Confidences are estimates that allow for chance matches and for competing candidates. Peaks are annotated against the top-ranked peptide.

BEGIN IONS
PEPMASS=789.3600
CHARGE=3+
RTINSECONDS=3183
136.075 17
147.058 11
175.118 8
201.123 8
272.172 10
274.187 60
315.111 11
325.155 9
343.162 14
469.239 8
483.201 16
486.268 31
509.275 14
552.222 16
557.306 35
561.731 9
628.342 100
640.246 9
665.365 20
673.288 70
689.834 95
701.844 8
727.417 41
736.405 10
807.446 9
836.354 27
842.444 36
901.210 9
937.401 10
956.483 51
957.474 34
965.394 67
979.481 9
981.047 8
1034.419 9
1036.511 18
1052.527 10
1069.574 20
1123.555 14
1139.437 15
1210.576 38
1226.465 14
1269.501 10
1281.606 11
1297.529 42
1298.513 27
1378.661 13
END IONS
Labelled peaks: 175.12 -> y1 | 274.19 -> y2 | 486.27 -> y4 | 557.31 -> y5 | 628.34 -> y6 | 727.42 -> y7 | 842.44 -> y8 | 956.48 -> y9 | 1069.57 -> y10 | 673.29 -> b6 | 836.35 -> b7 | 965.39 -> b8 | 483.20 -> b8 2+ | 1139.44 -> b9 | 1226.47 -> b10 | 1297.53 -> b11 | 469.24 -> y4-NH3 | 1052.53 -> y10-NH3 | 1123.56 -> y11-NH3 | 640.25 -> b11-H2O 2+ | 937.40 -> a8 | 343.16 -> internal-LND | 136.08 -> imm(Y)
Proposed peptide: RDQSGEYEC[+71.0371]SALNDVAAPDVR
P(correct): 90%
Runners-up: none
Chemical formula: C96H152N30O38S; Monoisotopic mass: 2365.0605 Da; Error: -1.0 ppm; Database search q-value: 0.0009; Source protein: Opioid-binding protein/cell adhesion molecule (Opcml, P32736); Protein positions: 194-214; Order not fixed by the main ion series: R1-E6, P18-D19

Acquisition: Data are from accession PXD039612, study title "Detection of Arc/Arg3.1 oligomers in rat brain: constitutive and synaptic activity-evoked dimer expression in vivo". The specimen is from Rattus norvegicus. Proteins were subjected to digestion with trypsin. Mass spectrometer Orbitrap Exploris 480, fragmentation HCD.